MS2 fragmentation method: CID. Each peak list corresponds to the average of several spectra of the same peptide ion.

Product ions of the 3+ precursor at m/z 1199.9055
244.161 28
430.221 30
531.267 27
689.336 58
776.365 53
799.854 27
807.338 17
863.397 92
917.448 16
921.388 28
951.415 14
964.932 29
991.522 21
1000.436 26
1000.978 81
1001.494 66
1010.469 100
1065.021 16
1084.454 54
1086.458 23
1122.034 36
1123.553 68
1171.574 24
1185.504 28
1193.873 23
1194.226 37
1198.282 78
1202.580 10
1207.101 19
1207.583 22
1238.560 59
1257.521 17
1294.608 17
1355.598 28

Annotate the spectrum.
- y2 +PK, 244.16
- y4 +GE, 430.22
- y5 +T, 531.27
- y7 +GT, 689.34
- y8 +S, 776.37
- y9 +S, 863.40
- y10 +F, 1010.47
- y11 +L, 1123.55
- y19++, 1000.98
- y20++ +Q, 1065.02
- y21++ +N, 1122.03
- y22++ +V, 1171.57
- y23++ +A, 1207.10
- b7, 807.34
- b8 +N, 921.39
- b9 +Y, 1084.45
- b10 +T, 1185.50
- b12 +AV, 1355.60
- precursor-H2O+++, 1193.87
- precursor-NH3+++, 1194.23
- y19++ M+1, 1001.49

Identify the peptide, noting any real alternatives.
VNYTEAENYTAVNQPAYAFTNILFSSGTTGEPK [0.99]

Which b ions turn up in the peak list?
b7, b8, b9, b10 and b12.